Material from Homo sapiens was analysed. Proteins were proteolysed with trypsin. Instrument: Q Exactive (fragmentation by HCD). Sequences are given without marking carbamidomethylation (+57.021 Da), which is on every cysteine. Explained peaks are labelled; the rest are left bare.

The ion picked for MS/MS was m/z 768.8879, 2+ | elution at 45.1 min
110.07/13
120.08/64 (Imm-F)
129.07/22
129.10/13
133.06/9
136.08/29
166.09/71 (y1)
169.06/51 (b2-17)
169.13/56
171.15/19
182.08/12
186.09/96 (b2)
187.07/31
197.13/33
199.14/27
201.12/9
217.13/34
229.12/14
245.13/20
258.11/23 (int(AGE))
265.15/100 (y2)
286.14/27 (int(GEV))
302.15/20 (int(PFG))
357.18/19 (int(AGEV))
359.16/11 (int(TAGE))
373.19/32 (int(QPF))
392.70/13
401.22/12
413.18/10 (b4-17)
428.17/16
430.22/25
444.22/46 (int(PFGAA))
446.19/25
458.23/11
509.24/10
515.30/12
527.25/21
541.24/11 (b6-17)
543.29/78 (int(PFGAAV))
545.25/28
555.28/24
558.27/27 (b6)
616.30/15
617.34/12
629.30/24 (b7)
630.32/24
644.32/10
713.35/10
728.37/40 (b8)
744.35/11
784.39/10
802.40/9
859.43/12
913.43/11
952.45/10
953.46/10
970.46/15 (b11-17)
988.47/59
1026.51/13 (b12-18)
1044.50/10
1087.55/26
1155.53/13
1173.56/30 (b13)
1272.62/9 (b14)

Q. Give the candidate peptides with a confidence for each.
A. GQPFGAAVSTAGEVVF - high

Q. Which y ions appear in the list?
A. y1 and y2.

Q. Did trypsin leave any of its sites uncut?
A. No missed sites.

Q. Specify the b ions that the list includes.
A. b2, b6, b7, b8, b13 and b14.

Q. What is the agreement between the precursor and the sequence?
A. Theoretical m/z = 768.8883, thus error = -0.5 ppm.